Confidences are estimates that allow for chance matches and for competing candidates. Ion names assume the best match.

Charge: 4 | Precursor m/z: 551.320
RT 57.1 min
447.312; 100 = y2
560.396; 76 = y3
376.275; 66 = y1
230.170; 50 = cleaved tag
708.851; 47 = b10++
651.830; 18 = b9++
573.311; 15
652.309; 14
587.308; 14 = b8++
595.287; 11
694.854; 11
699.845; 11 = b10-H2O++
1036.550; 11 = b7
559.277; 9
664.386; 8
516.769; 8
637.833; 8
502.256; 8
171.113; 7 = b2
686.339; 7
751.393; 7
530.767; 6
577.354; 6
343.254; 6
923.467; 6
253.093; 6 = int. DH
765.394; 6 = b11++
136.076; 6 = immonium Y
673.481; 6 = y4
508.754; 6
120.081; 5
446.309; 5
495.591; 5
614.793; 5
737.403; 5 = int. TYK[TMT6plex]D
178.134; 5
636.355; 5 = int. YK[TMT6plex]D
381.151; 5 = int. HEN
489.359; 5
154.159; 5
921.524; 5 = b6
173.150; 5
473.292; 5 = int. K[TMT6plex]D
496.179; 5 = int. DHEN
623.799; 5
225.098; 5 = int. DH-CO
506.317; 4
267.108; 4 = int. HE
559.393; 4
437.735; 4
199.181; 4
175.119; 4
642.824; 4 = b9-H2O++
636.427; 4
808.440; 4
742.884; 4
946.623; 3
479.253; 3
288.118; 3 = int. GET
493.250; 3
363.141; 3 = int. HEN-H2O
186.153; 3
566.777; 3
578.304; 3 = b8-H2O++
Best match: LGETYK[TMT6plex]DHENIIIAK[TMT6plex]
Assignment confidence: confident
Theoretical neutral mass: 2201.2462 Da
Explained intensity: 67%
Bond coverage: 10 of 14
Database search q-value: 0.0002
Neutral mass: 2201.251 Da
Residues whose order the peaks leave open: L1-G2, E3-K6

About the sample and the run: Origin (species): Mus musculus. Experimental condition: material: liver. Protease: trypsin. Spectra from Q Exactive HF.